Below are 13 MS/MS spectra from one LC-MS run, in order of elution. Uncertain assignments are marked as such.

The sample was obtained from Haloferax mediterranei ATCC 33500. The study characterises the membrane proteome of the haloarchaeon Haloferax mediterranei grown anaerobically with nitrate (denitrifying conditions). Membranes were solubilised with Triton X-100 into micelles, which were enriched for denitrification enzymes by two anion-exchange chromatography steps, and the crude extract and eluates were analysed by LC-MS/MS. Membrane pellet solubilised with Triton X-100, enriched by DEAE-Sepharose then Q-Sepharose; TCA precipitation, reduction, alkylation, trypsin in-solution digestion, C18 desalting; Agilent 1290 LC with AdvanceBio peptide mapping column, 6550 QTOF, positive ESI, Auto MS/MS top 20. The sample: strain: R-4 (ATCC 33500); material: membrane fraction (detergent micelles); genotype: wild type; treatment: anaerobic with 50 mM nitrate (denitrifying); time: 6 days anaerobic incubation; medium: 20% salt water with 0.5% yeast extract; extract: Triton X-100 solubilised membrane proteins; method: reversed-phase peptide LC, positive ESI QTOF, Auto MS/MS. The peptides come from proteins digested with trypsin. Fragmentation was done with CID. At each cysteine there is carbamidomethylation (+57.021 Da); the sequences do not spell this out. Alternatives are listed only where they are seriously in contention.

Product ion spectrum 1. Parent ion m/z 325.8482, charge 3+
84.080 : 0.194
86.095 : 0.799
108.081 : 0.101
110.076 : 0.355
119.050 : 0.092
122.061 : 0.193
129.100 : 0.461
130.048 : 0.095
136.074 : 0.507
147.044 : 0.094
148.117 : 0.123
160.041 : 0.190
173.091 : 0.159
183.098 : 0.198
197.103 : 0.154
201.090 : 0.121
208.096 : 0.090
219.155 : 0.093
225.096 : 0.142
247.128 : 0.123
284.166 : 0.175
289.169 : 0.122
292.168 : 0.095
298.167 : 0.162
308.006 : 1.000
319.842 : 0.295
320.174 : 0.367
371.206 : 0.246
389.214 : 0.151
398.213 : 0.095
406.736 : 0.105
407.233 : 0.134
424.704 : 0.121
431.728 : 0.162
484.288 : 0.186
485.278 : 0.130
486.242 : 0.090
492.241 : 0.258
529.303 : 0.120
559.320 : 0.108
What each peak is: 84.080 = imm(K-NH3); 86.095 = imm(L/I); 136.074 = imm(Y); 292.168 = b(2); 298.167 = y(5)-H2O++; 319.842 = p-H2O+++; 320.174 = p-NH3+++; 371.206 = y(3); 406.736 = y(7)++; 484.288 = y(4); 492.241 = b(4)
Call: YKAELSHK
Chance of being right: 0.95

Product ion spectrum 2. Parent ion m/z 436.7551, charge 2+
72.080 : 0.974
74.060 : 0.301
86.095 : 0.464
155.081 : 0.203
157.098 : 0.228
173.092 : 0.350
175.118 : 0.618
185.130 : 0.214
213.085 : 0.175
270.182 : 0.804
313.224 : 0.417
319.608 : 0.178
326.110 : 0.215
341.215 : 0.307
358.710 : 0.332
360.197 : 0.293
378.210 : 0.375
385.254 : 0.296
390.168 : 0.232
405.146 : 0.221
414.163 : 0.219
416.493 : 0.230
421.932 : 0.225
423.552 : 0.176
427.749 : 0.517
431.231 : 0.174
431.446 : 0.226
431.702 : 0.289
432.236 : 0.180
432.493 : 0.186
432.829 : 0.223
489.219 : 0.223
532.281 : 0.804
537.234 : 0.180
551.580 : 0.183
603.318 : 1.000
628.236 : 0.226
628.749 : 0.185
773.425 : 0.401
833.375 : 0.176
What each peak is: 72.080 = imm(V); 74.060 = imm(T); 86.095 = imm(L/I); 155.081 = AT-H2O internal; 157.098 = b(2); 173.092 = AT internal; 175.118 = y(1); 270.182 = b(3); 313.224 = a(4); 341.215 = b(4); 358.710 = y(7)++; 360.197 = y(3); 378.210 = y(8)-H2O++; 427.749 = p-H2O++; 431.231 = y(4); 532.281 = y(5); 603.318 = y(6); 773.425 = y(8)
Call: VGLATAANR
Chance of being right: 0.90

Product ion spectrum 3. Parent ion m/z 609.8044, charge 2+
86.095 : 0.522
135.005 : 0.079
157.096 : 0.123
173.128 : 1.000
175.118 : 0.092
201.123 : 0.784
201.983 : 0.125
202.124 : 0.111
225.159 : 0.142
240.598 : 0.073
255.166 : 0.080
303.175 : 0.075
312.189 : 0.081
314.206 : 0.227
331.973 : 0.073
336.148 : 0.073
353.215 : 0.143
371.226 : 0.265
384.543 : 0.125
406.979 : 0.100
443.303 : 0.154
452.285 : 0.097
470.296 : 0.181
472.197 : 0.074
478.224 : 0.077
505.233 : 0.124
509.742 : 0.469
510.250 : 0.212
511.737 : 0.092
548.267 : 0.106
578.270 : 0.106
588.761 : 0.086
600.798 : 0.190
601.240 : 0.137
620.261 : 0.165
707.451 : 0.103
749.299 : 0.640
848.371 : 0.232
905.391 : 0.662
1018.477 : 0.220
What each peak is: 86.095 = imm(L/I); 157.096 = GV internal; 173.128 = a(2); 175.118 = y(1); 201.123 = b(2); 303.175 = y(3); 314.206 = b(3); 353.215 = b(4)-H2O; 371.226 = b(4); 452.285 = b(5)-H2O; 470.296 = b(5); 505.233 = y(5); 509.742 = y(10)++; 600.798 = p-H2O++; 620.261 = y(6); 749.299 = y(7); 848.371 = y(8); 905.391 = y(9); 1018.477 = y(10)
Call: SILGVEDSDAGR
Chance of being right: 0.99

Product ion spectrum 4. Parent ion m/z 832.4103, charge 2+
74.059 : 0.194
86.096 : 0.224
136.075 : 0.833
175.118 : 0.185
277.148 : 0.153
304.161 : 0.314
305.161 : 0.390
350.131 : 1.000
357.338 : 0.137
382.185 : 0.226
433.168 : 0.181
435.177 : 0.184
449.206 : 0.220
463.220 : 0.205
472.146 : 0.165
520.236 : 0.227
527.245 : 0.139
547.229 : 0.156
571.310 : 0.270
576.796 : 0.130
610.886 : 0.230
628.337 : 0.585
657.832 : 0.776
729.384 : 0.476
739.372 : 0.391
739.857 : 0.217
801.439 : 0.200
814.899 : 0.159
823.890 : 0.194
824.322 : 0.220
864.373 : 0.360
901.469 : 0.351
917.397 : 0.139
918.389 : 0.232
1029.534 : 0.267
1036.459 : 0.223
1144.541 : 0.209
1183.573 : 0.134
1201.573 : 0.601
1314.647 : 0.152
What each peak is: 74.059 = imm(T); 86.096 = imm(L/I); 136.075 = imm(Y); 175.118 = y(1); 304.161 = y(2); 350.131 = b(3); 463.220 = b(4); 520.236 = b(5); 571.310 = y(5); 628.337 = y(6); 657.832 = y(13)++; 729.384 = y(7); 739.372 = y(14)++; 823.890 = p-NH3++; 864.373 = b(8); 901.469 = y(9); 917.397 = b(9)-H2O; 918.389 = b(9)-NH3; 1029.534 = y(10); 1036.459 = b(10); 1144.541 = y(11); 1183.573 = y(12)-H2O; 1201.573 = y(12); 1314.647 = y(13)
Call: GEYLGDQTATGPGIER
Chance of being right: 0.90

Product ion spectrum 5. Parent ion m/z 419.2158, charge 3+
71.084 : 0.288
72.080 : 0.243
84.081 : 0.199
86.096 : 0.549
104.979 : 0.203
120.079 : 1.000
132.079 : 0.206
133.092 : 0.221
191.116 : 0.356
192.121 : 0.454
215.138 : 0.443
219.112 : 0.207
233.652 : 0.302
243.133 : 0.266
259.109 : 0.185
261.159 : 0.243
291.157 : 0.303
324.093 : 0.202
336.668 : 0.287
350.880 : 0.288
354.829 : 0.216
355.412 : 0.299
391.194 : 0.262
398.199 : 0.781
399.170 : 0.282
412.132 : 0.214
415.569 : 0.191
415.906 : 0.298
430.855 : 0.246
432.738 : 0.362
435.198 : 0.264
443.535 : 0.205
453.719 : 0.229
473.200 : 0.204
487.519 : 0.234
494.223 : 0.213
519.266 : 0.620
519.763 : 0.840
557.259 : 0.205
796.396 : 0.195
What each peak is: 72.080 = imm(V); 84.081 = imm(K-NH3); 86.096 = imm(L/I); 120.079 = imm(F); 191.116 = a(2); 219.112 = b(2); 291.157 = y(4)++; 398.199 = y(6)++; 453.719 = y(7)-H2O++; 519.266 = y(8)++
Call: AFLEVDDYKR
Chance of being right: 0.90

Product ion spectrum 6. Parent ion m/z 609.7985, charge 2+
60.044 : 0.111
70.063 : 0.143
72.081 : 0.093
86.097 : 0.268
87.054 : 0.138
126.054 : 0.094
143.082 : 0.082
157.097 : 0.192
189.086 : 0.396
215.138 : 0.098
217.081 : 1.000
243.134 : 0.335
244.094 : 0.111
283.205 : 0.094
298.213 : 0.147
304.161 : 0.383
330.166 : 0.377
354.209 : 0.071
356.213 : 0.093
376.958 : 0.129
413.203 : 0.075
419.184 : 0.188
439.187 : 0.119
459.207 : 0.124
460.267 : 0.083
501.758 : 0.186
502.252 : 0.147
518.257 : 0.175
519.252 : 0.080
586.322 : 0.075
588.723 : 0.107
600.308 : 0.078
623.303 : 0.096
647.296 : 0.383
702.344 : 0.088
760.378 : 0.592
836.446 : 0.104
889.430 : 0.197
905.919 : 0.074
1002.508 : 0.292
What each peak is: 60.044 = a(1); 72.081 = imm(V); 86.097 = imm(L/I); 189.086 = a(2); 215.138 = EL-CO internal; 217.081 = b(2); 243.134 = EL internal; 304.161 = y(2); 330.166 = b(3); 419.184 = y(3); 459.207 = b(4); 501.758 = y(8)++; 518.257 = y(4); 647.296 = y(5); 760.378 = y(6); 889.430 = y(7); 1002.508 = y(8)
Call: SELELEVDER
Chance of being right: 0.99

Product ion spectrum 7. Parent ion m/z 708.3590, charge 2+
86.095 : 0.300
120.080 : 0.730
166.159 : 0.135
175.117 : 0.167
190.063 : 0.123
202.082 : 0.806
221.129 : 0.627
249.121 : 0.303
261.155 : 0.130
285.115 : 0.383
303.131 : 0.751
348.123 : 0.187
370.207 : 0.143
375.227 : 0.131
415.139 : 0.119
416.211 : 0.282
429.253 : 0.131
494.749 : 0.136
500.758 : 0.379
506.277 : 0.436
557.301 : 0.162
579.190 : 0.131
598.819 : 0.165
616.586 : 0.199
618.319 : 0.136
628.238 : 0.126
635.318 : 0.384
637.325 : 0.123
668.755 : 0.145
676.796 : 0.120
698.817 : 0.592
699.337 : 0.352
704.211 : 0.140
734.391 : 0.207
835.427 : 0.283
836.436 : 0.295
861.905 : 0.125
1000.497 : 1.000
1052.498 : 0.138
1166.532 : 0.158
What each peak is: 86.095 = imm(L/I); 175.117 = y(1); 202.082 = b(2); 285.115 = b(3)-H2O; 303.131 = b(3); 416.211 = b(4); 500.758 = y(10)++; 557.301 = y(11)++; 598.819 = y(12)-H2O++; 618.319 = y(6); 1000.497 = y(10)
Call: SNTLPDGLADTVGR
Chance of being right: 0.90

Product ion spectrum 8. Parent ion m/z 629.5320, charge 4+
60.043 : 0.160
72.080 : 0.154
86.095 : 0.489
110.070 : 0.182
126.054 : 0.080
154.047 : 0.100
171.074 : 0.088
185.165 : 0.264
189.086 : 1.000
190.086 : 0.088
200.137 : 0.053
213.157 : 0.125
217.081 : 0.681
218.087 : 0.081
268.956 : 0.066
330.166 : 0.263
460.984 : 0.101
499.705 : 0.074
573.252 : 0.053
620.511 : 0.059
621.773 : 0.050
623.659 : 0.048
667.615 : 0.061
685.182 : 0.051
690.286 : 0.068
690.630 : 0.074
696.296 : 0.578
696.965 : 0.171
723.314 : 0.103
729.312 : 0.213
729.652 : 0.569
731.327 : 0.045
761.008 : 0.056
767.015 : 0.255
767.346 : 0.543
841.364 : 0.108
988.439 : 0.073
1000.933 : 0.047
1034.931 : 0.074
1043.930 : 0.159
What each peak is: 60.043 = a(1); 72.080 = imm(V); 86.095 = imm(L/I); 110.070 = imm(H); 185.165 = LV-CO internal; 189.086 = a(2); 213.157 = LV internal; 217.081 = b(2); 330.166 = b(3); 696.296 = y(18)+++; 729.312 = y(19)+++; 767.015 = y(20)+++; 767.346 = y(20)+++ M+1; 841.364 = y(7); 988.439 = y(8); 1034.931 = y(18)-H2O++; 1043.930 = y(18)++
Call: SELVSDSGHTFEHTFDETGTYR
Chance of being right: 0.60

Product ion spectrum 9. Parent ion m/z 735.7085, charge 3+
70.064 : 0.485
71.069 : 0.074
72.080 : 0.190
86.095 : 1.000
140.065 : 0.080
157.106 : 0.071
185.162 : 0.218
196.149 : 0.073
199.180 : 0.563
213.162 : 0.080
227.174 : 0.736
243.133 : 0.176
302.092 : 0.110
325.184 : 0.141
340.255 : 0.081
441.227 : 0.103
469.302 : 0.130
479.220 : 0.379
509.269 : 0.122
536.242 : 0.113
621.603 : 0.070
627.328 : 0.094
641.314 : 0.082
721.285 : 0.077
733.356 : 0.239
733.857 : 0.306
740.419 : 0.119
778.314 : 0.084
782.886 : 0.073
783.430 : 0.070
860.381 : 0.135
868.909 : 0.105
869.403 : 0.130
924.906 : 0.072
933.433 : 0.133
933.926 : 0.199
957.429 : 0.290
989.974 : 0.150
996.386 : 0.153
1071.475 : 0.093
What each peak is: 70.064 = imm(P); 71.069 = imm(P) M+1; 72.080 = imm(V); 86.095 = imm(L/I); 199.180 = a(2); 227.174 = b(2); 243.133 = LE internal; 325.184 = PIN internal; 340.255 = b(3); 469.302 = b(4); 479.220 = y(8)++; 509.269 = PSPIN internal; 536.242 = y(9)++; 641.314 = y(11)++; 733.356 = y(13)++; 733.857 = y(13)++ M+1; 740.419 = b(7); 782.886 = y(14)++; 860.381 = y(7); 868.909 = y(16)++; 933.433 = y(17)++; 957.429 = y(8); 989.974 = y(18)++; 1071.475 = y(9)
Call: IILEGDVPSPINPPSGCHFR
Chance of being right: 0.90

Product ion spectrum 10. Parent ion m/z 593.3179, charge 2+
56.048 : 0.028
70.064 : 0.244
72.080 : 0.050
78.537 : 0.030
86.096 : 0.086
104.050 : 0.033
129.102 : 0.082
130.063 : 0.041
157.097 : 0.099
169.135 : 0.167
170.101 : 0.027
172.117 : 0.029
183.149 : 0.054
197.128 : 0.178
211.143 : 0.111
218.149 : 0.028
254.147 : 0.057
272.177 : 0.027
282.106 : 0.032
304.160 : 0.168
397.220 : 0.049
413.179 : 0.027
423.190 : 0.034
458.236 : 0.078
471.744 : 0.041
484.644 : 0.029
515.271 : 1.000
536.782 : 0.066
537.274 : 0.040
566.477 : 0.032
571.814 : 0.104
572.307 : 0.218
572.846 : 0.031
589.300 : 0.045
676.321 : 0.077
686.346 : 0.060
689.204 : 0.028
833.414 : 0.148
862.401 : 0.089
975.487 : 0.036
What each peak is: 70.064 = imm(P); 86.096 = imm(L/I); 183.149 = a(2); 211.143 = b(2); 304.160 = y(2); 397.220 = PIW internal; 423.190 = y(7)-NH3++; 536.782 = y(9)++; 589.300 = y(5); 676.321 = y(6); 862.401 = y(7); 975.487 = y(8)
Call: LPIWSLGDER
Chance of being right: 0.99

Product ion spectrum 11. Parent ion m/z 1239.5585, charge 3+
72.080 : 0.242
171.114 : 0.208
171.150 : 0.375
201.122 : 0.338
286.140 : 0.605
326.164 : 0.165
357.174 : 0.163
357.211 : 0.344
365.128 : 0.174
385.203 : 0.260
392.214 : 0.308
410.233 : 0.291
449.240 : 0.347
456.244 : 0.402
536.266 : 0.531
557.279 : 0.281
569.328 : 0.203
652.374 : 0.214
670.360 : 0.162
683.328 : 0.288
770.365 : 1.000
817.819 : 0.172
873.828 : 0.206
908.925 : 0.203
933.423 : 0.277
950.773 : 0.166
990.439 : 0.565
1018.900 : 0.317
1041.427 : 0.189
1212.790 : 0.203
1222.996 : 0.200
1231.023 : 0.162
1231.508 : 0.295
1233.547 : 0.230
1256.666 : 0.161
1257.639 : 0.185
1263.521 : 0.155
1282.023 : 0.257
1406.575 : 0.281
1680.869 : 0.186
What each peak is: 72.080 = imm(V); 171.114 = VA internal; 201.122 = SL internal; 286.140 = b(3); 357.211 = a(4); 385.203 = b(4); 392.214 = y(4); 449.240 = y(5); 456.244 = b(5); 536.266 = y(6); 569.328 = b(6); 652.374 = b(7)-H2O; 683.328 = y(7); 770.365 = y(8); 933.423 = y(9); 990.439 = y(10); 1018.900 = y(20)++; 1231.023 = y(24)++; 1233.547 = y(12); 1256.666 = b(13); 1680.869 = b(17)
Call: GEVVALTNGSLNTPVEVESDDGQGDNEGYSFSGSTGK
Chance of being right: 0.90

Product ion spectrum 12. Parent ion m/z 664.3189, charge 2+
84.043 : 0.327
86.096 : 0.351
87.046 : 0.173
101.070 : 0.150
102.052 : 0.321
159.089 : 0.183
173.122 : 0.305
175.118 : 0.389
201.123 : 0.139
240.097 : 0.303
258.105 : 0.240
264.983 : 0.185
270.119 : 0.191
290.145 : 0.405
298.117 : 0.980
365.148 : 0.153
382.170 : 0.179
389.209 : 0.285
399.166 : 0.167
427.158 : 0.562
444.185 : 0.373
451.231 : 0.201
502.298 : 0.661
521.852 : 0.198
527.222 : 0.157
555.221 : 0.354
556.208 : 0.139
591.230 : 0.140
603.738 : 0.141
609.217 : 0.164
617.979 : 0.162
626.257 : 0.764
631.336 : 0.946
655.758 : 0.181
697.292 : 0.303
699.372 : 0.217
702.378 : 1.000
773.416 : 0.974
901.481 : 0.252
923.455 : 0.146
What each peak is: 84.043 = a(1); 86.096 = imm(L/I); 101.070 = imm(Q); 159.089 = imm(W); 175.118 = y(1); 240.097 = EQ-H2O internal; 258.105 = EQ internal; 270.119 = a(2); 290.145 = y(2); 298.117 = b(2); 389.209 = y(3); 399.166 = a(3); 427.158 = b(3); 444.185 = WEQ internal; 502.298 = y(4); 527.222 = a(4); 555.221 = b(4); 626.257 = b(5); 631.336 = y(5); 697.292 = b(6); 702.378 = y(6); 773.416 = y(7); 901.481 = y(8)
Call: [Gln->pyro-Glu]-QWEQAAELVDR
Chance of being right: 0.99

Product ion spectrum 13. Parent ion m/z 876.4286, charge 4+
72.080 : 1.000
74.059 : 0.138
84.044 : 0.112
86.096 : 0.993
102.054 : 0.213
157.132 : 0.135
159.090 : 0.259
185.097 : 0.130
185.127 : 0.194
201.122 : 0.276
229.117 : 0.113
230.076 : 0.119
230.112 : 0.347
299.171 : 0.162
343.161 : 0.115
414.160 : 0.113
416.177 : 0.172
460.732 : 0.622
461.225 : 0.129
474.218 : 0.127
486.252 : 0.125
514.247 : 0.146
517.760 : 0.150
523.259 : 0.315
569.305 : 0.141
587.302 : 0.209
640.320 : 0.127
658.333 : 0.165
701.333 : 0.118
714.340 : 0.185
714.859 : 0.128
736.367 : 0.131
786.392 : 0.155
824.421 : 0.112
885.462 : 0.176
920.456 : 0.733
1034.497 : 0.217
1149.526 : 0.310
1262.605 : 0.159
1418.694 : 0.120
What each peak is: 72.080 = imm(V); 74.059 = imm(T); 84.044 = imm(E-H2O); 86.096 = imm(L/I); 102.054 = imm(E); 157.132 = a(2); 185.127 = b(2); 201.122 = LS internal; 229.117 = EV internal; 230.076 = DN internal; 230.112 = TQ internal; 299.171 = VAQ internal; 343.161 = IDN internal; 414.160 = DNPS internal; 416.177 = TQAD internal; 460.732 = y(8)++; 517.760 = y(9)++; 523.259 = y(4); 587.302 = b(6); 640.320 = b(7)-H2O; 658.333 = b(7); 701.333 = y(13)-NH3++; 736.367 = y(6); 786.392 = b(8); 885.462 = b(9); 920.456 = y(8); 1034.497 = y(9); 1149.526 = y(10); 1262.605 = y(11); 1418.694 = y(13)
Call: ALSTDVAQVADGAEVTQADIEGVIDNPSNVNYAR
Chance of being right: 0.90